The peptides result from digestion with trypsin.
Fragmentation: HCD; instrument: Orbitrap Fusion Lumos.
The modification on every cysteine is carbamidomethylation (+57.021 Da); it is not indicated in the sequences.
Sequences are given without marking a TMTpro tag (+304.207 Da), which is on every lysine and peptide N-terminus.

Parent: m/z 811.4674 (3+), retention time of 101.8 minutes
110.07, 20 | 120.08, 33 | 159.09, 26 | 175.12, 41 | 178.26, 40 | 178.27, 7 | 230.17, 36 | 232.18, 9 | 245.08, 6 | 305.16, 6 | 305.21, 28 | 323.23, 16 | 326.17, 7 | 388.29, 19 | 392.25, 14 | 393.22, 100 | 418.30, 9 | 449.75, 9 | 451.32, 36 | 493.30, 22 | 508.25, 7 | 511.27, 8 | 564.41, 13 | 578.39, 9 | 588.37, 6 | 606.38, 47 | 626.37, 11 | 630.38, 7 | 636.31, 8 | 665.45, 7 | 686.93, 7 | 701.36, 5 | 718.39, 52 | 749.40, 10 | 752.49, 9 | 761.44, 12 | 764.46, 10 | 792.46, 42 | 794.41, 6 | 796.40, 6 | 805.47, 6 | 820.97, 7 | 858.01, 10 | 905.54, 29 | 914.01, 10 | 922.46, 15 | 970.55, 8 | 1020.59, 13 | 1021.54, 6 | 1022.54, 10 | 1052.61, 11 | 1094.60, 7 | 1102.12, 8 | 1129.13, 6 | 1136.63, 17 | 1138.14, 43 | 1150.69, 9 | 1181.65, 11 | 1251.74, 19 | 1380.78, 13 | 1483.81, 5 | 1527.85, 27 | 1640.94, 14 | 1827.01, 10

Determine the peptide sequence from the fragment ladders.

The precursor ion at m/z 811.4674 carries charge 3+, so its neutral mass is 2431.380 Da.

y series, read from the C-terminus, starting from water plus a proton (19.018):
y1 175.12: +156.10 = R
y3 393.22: +218.10 = maybe A + F; order not shown
y4 508.25: +115.03 = D
y6 718.39: +210.14 = maybe L/I + P; order not shown
y7 1150.69: +432.30 = K(+304.21)
y8 1251.74: +101.05 = T
y9 1380.78: +129.04 = E
y10 1527.85: +147.07 = F
y11 1640.94: +113.09 = L/I
y12 1827.01: +186.07 = W
The whole peptide (MH+) lies 605.38 above the last y ion, matching an unassigned stretch

b series, read from the N-terminus, beginning at a proton (1.007):
b1 392.25: +391.24 = S with the terminal +304.21
b2 493.30: +101.05 = T
b3 606.38: +113.08 = L/I
b4 792.46: +186.08 = W
b5 905.54: +113.08 = L/I
b6 1052.61: +147.07 = F
b7 1181.65: +129.04 = E

Result: STLWLFETK(210.14 Da)D(218.10 Da)R, incomplete where a mass is shown. Any L could be I.

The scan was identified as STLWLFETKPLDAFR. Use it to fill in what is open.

210.14 = PL (calculated 210.137)
218.10 = AF (calculated 218.106)
Calculated mass 2431.376 Da; observed 2431.380 Da.

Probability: 0.99
Matched peaks: y1 = 175.12, y3 = 393.22, y4 = 508.25, y6 = 718.39, y7 = 1150.69, y8 = 1251.74, y8++ = 626.37, y9 = 1380.78, y10 = 1527.85, y11 = 1640.94, y11++ = 820.97, y12 = 1827.01, y12++ = 914.01, y13++ = 970.55, b1 = 392.25, b2 = 493.30, b3 = 606.38, b4 = 792.46, b5 = 905.54, b6 = 1052.61, b7 = 1181.65, b9++ = 858.01, b12++ = 1020.59, y2-NH3 = 305.16, y6-NH3 = 701.36, b3-H2O = 588.37, a3 = 578.39, precursor-H2O+++ = 805.47, internal PLD = 326.17, imm. F = 120.08, imm. W = 159.09, intact tag = 305.21